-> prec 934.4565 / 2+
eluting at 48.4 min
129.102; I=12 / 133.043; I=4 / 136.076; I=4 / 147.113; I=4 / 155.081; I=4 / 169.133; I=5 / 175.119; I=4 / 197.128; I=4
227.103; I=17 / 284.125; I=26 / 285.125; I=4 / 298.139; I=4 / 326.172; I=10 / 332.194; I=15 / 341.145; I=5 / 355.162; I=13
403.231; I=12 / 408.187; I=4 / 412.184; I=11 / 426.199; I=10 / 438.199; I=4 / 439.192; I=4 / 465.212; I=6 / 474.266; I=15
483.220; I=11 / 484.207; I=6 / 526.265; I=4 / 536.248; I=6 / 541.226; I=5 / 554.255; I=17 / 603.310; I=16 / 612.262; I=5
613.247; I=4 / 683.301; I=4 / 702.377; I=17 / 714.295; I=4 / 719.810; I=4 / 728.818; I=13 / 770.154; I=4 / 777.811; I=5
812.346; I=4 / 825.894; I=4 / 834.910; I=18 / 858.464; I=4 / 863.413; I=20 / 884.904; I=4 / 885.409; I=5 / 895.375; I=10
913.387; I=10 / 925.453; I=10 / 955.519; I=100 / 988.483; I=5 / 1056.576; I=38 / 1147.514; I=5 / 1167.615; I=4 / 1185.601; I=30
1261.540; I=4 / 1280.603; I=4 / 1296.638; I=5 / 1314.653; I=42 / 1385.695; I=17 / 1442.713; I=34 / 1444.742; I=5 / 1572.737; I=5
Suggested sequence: AAGPEGAEETPGVVEAAGGAK
Confidence in the match: 0.99
Competing matches: none
Monoisotopic mass: 1866.8959 Da; Precursor error: +1.3 ppm; Share of listed intensity explained: 82%; Taxon: Giardia intestinalis; Residues whose order the peaks leave open: P4-E5, G12-V13, G18-A20
Peak labels: {"129.102": "y1-H2O", "147.113": "y1", "155.081": "int(GP)", "227.103": "int(PE)", "284.125": "int(GPE)", "332.194": "y4", "341.145": "int(GPEG)", "355.162": "int(AGPE)", "403.231": "y5", "408.187": "b5-H2O", "426.199": "b5", "465.212": "b6-H2O", "474.266": "y6", "483.220": "b6", "484.207": "int(PEGAE)", "526.265": "a7", "536.248": "b7-H2O", "554.255": "b7", "603.310": "y7", "613.247": "int(PEGAEE)", "683.301": "b8", "702.377": "y8", "812.346": "b9", "825.894": "y18-H2O(2+)", "834.910": "y18(2+)", "858.464": "y10", "863.413": "y19(2+)", "895.375": "b10-H2O", "913.387": "b10", "925.453": "p-H2O(2+)", "955.519": "y11", "1056.576": "y12", "1167.615": "y13-H2O", "1185.601": "y13", "1296.638": "y14-H2O", "1314.653": "y14", "1385.695": "y15", "1442.713": "y16"}

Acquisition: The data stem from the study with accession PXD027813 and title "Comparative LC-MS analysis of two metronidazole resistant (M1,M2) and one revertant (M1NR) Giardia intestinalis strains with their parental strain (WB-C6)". Material from Giardia lamblia ATCC 50803 was analysed. The sample: material: trophozoite cells; medium: TYI-S-33; strain: WB-C6; genotype: parental, metronidazole sensitive. The protease here was trypsin. Peptides were fragmented with HCD and the spectra were recorded on Q Exactive Plus.